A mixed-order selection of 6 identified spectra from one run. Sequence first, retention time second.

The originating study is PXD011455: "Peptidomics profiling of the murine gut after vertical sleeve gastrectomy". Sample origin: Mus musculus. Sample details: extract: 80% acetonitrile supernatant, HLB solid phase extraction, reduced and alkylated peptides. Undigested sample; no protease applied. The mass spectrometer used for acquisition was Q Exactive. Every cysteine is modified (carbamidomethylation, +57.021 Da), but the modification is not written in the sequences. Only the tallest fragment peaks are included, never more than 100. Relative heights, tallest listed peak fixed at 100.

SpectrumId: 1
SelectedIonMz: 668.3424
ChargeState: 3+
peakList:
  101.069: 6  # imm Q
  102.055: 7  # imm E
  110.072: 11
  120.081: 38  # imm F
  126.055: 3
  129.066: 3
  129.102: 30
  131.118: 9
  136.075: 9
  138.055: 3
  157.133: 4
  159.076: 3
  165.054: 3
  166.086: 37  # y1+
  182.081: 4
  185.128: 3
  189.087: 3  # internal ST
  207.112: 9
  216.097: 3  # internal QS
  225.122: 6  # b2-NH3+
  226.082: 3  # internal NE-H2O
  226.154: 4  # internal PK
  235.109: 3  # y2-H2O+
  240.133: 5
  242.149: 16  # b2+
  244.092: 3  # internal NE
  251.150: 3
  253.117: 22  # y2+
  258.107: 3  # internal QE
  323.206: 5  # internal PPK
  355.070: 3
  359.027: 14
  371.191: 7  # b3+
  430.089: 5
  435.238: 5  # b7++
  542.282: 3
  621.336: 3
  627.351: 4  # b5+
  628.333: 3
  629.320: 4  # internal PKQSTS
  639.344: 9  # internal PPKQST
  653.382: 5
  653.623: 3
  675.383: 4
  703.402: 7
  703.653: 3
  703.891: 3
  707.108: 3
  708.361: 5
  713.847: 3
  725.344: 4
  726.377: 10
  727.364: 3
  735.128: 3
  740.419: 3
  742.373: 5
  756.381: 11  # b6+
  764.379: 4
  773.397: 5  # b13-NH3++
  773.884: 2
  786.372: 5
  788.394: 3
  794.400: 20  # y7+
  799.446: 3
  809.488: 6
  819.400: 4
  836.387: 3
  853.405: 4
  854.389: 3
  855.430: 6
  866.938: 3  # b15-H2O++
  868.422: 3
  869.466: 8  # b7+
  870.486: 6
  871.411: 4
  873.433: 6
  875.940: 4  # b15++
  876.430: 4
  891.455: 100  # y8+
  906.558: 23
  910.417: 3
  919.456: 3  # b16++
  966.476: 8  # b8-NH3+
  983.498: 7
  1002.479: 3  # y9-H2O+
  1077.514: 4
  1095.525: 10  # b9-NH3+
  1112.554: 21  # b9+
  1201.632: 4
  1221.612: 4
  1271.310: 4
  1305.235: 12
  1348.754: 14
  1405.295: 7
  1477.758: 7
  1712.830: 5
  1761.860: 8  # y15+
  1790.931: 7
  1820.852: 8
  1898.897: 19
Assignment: LQEKQELNEPPKQSTSF
ID confidence: very high, 99%
Elution time: 34.6 minutes

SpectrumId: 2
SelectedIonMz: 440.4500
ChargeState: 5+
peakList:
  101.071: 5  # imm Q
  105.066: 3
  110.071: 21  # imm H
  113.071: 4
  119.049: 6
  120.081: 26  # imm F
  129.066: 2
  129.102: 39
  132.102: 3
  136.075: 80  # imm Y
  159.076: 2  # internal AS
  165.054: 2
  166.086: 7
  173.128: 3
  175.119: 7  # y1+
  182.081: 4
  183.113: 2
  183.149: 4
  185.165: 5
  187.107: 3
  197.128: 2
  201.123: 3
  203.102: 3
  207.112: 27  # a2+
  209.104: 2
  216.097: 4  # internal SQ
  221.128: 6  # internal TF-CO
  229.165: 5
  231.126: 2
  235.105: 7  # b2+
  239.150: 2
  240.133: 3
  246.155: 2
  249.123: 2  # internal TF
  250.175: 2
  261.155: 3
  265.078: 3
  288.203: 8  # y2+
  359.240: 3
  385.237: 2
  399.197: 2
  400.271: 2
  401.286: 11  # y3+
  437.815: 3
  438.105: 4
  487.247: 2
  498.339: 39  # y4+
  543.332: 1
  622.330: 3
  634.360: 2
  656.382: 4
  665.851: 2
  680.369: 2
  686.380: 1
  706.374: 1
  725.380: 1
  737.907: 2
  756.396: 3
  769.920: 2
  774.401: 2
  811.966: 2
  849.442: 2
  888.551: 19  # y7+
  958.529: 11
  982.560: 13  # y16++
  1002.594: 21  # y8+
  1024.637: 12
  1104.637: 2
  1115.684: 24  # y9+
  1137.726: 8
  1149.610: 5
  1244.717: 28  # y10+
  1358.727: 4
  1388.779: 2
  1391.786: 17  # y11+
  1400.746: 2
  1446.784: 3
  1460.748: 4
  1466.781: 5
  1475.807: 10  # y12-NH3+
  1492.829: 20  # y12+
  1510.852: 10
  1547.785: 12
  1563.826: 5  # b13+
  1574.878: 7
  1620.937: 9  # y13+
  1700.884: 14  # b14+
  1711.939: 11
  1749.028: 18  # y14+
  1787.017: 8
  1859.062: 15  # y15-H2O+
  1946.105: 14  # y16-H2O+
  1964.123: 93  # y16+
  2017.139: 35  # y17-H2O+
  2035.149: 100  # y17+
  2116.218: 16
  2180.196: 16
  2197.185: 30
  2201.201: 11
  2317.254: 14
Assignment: YASQKKTFEINPRHPLIR
ID confidence: very high, 99%
Elution time: 32.0 minutes

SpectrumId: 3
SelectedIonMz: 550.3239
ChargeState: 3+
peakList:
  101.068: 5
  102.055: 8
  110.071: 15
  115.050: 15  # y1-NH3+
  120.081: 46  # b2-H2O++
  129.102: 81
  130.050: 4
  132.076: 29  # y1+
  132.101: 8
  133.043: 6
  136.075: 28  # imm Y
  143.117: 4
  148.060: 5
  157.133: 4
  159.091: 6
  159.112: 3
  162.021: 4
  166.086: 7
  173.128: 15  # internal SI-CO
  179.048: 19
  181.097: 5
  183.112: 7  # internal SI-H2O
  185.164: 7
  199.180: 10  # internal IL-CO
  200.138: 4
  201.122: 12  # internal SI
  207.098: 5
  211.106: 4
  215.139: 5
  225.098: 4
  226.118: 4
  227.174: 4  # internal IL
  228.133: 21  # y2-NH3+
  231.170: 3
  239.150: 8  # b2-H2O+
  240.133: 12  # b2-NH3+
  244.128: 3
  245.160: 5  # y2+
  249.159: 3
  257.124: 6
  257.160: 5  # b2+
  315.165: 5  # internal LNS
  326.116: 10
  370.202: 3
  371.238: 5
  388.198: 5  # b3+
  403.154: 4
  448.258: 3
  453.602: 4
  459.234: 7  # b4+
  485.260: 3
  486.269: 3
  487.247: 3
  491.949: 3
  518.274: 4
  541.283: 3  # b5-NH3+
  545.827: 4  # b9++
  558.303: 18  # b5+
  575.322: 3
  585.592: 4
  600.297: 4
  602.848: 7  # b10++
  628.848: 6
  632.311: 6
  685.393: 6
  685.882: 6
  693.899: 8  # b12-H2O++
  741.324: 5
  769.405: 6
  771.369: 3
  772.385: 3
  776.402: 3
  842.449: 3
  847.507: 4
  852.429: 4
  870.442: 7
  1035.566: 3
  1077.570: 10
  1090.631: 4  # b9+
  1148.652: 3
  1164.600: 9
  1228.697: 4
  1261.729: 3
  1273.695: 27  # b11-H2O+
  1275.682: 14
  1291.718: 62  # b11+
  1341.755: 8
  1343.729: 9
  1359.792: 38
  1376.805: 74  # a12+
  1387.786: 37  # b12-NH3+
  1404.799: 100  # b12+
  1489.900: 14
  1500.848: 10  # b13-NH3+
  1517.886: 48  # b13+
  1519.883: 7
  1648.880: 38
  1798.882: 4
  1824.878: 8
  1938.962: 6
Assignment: KQMAVKKYLNSILN-(amid)
ID confidence: very high, 99%
Elution time: 42.7 minutes

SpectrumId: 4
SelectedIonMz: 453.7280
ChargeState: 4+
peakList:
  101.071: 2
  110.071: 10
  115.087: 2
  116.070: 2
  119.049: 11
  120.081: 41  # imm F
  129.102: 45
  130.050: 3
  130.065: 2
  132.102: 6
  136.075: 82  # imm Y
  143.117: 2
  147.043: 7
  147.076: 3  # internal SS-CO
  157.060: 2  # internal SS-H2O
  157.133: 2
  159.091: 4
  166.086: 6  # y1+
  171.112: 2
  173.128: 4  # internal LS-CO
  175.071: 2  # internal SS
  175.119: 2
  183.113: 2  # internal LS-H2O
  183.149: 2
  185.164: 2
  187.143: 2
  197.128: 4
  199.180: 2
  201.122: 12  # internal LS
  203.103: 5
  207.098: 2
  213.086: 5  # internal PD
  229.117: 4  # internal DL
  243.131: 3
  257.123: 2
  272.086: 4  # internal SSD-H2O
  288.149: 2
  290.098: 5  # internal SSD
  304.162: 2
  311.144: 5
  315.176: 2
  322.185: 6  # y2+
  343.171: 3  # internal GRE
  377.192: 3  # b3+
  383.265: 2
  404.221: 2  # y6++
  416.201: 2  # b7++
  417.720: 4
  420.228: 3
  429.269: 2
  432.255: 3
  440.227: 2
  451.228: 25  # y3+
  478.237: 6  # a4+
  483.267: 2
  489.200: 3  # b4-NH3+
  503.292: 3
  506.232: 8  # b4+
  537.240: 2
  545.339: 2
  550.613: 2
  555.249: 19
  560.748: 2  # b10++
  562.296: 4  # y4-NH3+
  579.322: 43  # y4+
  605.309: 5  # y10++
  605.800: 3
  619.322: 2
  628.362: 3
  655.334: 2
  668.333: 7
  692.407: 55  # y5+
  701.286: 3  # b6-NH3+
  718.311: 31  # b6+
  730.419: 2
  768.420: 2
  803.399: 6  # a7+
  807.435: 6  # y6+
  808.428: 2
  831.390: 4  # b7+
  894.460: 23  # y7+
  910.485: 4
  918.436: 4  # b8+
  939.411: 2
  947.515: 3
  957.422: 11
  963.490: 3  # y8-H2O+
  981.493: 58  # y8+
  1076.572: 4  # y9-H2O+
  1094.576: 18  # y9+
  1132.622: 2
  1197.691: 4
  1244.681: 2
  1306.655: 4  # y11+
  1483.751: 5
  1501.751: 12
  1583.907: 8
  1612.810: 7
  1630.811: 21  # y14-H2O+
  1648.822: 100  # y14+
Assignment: YGREPDLSSDIKERF
ID confidence: very high, 99%
Elution time: 42.8 minutes

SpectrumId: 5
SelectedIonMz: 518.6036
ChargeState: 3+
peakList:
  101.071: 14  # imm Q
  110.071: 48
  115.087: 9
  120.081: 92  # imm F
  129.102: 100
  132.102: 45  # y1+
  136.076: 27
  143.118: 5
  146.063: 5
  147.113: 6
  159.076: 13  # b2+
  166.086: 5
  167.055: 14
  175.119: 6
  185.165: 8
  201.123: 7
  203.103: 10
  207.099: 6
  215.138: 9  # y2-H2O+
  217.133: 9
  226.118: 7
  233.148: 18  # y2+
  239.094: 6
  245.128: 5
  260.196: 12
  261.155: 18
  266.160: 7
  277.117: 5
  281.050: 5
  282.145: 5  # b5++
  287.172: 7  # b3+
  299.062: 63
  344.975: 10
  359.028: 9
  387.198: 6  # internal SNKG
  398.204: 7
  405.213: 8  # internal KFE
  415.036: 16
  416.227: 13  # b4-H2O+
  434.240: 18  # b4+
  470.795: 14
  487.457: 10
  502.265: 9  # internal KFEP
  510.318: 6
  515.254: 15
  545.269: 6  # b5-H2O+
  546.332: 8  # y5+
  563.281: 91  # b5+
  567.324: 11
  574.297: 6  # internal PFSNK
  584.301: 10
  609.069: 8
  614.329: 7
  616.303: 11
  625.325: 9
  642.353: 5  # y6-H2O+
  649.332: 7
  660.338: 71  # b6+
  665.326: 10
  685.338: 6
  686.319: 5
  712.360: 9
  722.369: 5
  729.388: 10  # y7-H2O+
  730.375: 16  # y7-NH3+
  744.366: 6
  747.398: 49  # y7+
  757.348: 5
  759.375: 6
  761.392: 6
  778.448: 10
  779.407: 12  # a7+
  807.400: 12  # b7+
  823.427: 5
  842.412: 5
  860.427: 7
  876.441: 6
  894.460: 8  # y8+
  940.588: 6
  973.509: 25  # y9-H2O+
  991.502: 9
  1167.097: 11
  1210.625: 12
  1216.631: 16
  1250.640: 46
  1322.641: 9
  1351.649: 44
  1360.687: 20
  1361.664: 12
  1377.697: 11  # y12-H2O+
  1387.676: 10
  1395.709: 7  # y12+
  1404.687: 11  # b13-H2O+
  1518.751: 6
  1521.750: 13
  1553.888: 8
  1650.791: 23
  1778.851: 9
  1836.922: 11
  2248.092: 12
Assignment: SAKFEPFSNKGQTL
ID confidence: very high, 99%
Elution time: 38.9 minutes

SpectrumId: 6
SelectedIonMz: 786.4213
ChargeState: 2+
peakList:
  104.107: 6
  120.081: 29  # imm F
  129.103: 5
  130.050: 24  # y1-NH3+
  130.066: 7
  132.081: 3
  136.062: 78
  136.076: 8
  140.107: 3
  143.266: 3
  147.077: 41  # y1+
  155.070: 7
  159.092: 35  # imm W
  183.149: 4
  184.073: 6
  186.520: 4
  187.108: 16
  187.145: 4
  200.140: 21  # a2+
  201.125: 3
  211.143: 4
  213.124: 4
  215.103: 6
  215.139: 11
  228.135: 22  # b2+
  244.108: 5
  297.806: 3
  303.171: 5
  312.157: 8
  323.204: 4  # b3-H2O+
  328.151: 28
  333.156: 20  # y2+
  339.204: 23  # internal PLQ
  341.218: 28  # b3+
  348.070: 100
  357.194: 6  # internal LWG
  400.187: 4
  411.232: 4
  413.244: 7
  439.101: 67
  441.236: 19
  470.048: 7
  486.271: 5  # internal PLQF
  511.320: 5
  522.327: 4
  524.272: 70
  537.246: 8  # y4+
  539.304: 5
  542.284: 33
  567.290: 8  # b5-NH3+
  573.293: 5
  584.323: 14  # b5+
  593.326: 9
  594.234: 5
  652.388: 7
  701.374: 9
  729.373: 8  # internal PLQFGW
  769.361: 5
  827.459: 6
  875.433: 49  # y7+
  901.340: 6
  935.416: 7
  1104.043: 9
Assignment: NLLWGLPLQFGWQ
ID confidence: very high, 99%
Elution time: 93.4 minutes